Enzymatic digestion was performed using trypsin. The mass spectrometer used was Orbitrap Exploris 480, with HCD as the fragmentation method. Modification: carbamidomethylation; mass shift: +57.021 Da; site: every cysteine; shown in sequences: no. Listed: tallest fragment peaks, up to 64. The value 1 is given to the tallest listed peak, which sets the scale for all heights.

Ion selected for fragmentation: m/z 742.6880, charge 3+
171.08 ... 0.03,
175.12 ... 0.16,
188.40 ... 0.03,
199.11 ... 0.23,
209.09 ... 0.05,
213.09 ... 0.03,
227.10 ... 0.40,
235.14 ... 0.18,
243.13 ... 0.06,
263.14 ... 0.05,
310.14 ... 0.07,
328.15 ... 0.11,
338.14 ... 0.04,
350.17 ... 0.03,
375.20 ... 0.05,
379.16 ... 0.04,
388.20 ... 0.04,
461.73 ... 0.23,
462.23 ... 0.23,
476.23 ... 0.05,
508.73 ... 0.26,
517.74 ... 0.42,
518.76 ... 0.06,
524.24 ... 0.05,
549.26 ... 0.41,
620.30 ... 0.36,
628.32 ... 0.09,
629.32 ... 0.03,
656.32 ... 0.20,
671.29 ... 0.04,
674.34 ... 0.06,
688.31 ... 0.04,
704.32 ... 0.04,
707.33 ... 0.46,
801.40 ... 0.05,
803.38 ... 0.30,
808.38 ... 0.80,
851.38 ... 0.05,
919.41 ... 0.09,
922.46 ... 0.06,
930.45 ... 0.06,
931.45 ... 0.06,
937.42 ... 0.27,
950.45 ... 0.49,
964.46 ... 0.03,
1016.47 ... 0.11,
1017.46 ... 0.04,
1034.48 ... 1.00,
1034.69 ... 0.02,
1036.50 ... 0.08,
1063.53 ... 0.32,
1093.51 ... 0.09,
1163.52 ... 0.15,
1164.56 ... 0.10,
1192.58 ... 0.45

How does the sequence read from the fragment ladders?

Taking the precursor at m/z 742.6880 with its charge of 3+, we get a neutral mass of 2225.042 Da.

The y ladder begins at 19.018 (water plus a proton) and is read from the C-terminus:
y1 175.12: +156.10 = R
y3 375.20: +200.08 = a gap, perhaps A + E
y4 462.23: +87.03 = S
y5 549.26: +87.03 = S
y6 620.30: +71.04 = A
y7 707.33: +87.03 = S
y8 808.38: +101.05 = T
y9 937.42: +129.04 = E
y10 1034.48: +97.06 = P
y11 1163.52: +129.04 = E
What is left from the last y ion to MH+: 1062.53 = a stretch that the mass alone does not identify

b series, N-terminal end first, starting from the mass of a proton (1.007):
b2 263.14: +262.13 = a gap, perhaps V + Y
b(n) 656.32: +393.18 = a stretch that the mass alone does not identify
b(n) 803.38: +147.06 = F
b(n) 950.45: +147.07 = F
b(n) 1063.53: +113.08 = L/I
b(n) 1192.58: +129.05 = E

These singly charged ions give only part of the sequence: [gap 262.13][gap 393.18]FFLEPETSASS[gap 200.08]R. L stands for leucine or isoleucine, which have the same mass.

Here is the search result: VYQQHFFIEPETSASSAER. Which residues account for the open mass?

- VY: calculated 262.132, observed 262.13
- QQH: calculated 393.176, observed 393.18
- AE: calculated 200.080, observed 200.08
Whole peptide: calculated 2225.039 Da, measured 2225.042.

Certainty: 99%
Peak labels: {"y1": 175.12, "internal EP-CO": 199.11, "internal EP-H2O": 209.09, "internal EP": 227.10, "a2": 235.14, "internal IE": 243.13, "b2": 263.14, "internal PET-H2O": 310.14, "internal PET": 328.15, "y3": 375.20, "y4": 462.23, "y10-H2O^2": 508.73, "y10^2": 517.74, "y5": 549.26, "y6": 620.30, "a5": 628.32, "b5": 656.32, "y7": 707.33, "b6": 803.38, "y8": 808.38, "y9-H2O": 919.41, "a7": 922.46, "y9": 937.42, "b7": 950.45, "y10-H2O": 1016.47, "y10-NH3": 1017.46, "y10": 1034.48, "b8": 1063.53, "y11": 1163.52, "b9": 1192.58}